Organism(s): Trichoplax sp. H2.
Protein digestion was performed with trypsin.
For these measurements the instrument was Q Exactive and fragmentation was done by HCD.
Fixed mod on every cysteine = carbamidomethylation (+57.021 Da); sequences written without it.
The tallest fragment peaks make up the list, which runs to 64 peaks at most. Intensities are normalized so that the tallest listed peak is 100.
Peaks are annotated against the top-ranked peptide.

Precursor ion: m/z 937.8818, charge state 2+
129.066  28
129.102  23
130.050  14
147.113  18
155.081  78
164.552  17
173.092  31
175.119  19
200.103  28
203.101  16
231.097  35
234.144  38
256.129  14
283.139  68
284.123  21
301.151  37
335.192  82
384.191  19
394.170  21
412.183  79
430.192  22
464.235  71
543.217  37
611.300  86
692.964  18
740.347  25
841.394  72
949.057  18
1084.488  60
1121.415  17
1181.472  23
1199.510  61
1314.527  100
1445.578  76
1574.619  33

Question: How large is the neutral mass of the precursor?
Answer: Evaluating 2 × (m/z − 1.00728) gives 1873.749 Da.

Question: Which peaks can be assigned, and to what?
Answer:
b2	129.066
y1-18	129.102
y1	147.113
AT-18 internal	155.081
AT internal	173.092
b3	200.103
TE-28 internal	203.101
TE internal	231.097
y2	234.144
b4-18	283.139
b4	301.151
y3	335.192
b5-18	412.183
b5	430.192
y4	464.235
b6-18	543.217
y5	611.300
y6	740.347
y7	841.394
y9	1084.488
y10	1199.510
y11	1314.527
y12	1445.578
y13	1574.619

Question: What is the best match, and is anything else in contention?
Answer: GAATEMDDDQTEFETSK, 0.99

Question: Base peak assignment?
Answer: The identity of the m/z 1314.527 peak is y11: the last 11 residues (DDDQTEFETSK), charge 1+.

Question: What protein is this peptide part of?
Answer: RNA helicase (TRIADDRAFT_38398, B3SAG4, Trichoplax adhaerens), residues 6 to 22 (other genes whose proteins hold it: 1).

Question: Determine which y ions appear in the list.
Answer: y1, y2, y3, y4, y5, y6, y7, y9, y10, y11, y12 and y13.

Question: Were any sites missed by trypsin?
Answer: Missed sites: 0.